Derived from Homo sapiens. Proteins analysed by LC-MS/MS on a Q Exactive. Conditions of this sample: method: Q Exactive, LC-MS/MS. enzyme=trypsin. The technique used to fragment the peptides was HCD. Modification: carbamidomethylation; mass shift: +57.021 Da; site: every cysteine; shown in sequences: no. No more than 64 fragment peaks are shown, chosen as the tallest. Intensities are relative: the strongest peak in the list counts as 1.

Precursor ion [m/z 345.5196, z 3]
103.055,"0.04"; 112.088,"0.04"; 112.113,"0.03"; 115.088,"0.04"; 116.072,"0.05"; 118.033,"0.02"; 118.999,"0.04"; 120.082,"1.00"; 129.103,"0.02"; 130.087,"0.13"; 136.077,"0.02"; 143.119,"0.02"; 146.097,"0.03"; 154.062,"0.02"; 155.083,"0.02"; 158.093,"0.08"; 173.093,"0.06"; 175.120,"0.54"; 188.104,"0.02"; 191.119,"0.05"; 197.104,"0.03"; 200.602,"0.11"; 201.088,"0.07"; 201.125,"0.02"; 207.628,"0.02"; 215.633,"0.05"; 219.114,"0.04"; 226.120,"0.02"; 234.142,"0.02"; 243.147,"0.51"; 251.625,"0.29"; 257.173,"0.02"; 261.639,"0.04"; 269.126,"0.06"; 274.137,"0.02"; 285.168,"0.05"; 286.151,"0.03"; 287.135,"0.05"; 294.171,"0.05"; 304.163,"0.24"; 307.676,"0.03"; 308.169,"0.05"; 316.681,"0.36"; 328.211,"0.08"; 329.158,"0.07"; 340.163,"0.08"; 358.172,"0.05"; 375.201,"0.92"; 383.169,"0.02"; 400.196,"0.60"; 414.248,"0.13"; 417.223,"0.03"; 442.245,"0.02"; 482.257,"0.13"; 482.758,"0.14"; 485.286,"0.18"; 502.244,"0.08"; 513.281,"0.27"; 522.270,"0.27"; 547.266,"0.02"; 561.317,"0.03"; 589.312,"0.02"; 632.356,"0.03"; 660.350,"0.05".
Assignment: AGRDIFAQ[+0.9840]R (0.99)
Mods: deamidation on Q8 | Molecular formula: C44H71N15O14 | Theoretical neutral mass: 1033.5305 Da | Mass error: +6.2 ppm | Matched intensity: 68% | Bonds covered: 7 of 8 | Source protein: Glycine amidinotransferase, mitochondrial (GATM, P50440) | Residues: 261-269 | Protein's organism: Homo sapiens | Measured neutral mass: 1033.537 Da
Annotation:
| m/z | ion |
|---|---|
| 112.088 | Imm-R-NH3 |
| 120.082 | Imm-F |
| 158.093 | y1-NH3 |
| 173.093 | int(AQ[+0.9840]-CO) |
| 175.120 | y1 |
| 188.104 | y3++ |
| 191.119 | int(FA-CO) |
| 200.602 | b4++ |
| 201.088 | int(AQ[+0.9840]) |
| 219.114 | int(FA) |
| 257.173 | a3 |
| 261.639 | y4++ |
| 285.168 | b3 |
| 286.151 | y2-H2O |
| 287.135 | y2-NH3 |
| 304.163 | y2 |
| 329.158 | int(GRD) |
| 358.172 | y3-NH3 |
| 375.201 | y3 |
| 383.169 | b4-NH3 |
| 400.196 | b4 |
| 442.245 | int(GRDI) |
| 482.257 | y8++ |
| 482.758 | y8++ isotope |
| 485.286 | a5 |
| 513.281 | b5 |
| 522.270 | y4 |
| 632.356 | a6 |
| 660.350 | b6 |